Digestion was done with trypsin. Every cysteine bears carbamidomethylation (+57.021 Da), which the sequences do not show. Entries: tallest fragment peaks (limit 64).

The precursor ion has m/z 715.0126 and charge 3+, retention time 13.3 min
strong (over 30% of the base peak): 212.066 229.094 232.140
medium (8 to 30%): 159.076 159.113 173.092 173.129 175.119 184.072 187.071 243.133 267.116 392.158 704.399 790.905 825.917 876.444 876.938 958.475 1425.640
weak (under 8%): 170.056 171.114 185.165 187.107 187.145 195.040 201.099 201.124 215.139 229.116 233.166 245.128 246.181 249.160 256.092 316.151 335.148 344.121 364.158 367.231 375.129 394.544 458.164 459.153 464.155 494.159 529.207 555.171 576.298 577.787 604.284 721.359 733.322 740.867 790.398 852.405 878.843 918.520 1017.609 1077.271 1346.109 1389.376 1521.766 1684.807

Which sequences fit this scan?
NNYTAVYLSDRIEAWDGR
Estimated probability: 0.99

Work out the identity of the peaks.
internal AV = 171.114, internal TA = 173.092, internal LS-CO = 173.129, y1 = 175.119, a2 = 201.099, internal LS = 201.124, b2-NH3 = 212.066, internal IE-CO = 215.139, b2 = 229.094, y2 = 232.140, internal IE = 243.133, internal LSD = 316.151, a3 = 364.158, b3-NH3 = 375.129, b3 = 392.158, y5 = 604.284, y6 = 733.322, y12^2 = 740.867, y13^2 = 790.398, y13^2 isotope = 790.905, y14^2 = 825.917, y15^2 = 876.444, y15^2 isotope = 876.938

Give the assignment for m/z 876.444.
m/z 876.444 represents y15^2, namely the last 15 residues (TAVYLSDRIEAWDGR), charge 2+.

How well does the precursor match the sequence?
By calculation the m/z is 715.0116, which means an error of +1.4 ppm.

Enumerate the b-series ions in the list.
b2 and b3.

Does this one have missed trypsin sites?
Yes, 1: after R11.